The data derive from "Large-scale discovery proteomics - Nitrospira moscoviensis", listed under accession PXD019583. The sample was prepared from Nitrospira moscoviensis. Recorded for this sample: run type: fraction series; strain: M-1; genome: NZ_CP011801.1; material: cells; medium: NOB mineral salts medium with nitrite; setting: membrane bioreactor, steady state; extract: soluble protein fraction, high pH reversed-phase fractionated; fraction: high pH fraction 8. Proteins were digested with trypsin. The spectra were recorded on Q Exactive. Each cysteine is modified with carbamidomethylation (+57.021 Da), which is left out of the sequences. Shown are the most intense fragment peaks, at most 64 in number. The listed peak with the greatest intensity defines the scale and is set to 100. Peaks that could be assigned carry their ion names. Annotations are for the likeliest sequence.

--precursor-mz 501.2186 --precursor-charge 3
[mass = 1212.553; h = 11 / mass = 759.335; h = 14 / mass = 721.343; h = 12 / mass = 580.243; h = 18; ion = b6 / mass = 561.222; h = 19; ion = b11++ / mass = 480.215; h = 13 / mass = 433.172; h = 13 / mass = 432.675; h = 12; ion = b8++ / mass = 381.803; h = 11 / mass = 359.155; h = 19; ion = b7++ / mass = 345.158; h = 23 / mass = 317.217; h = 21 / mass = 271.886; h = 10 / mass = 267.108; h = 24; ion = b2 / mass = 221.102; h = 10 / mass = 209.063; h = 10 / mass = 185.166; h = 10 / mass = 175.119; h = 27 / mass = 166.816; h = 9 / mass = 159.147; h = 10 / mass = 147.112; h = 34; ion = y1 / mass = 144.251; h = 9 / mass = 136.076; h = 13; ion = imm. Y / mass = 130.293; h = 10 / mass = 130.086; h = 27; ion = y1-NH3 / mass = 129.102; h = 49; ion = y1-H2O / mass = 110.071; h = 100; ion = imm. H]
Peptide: HEQGAGHM[Oxidation]AEGYAK (confidence 0.90)
Monoisotopic mass: 1500.6416 Da
Protein match: Acetolactate synthase (ilvI, A0A0K2G8J7)
Neutral mass: 1500.634 Da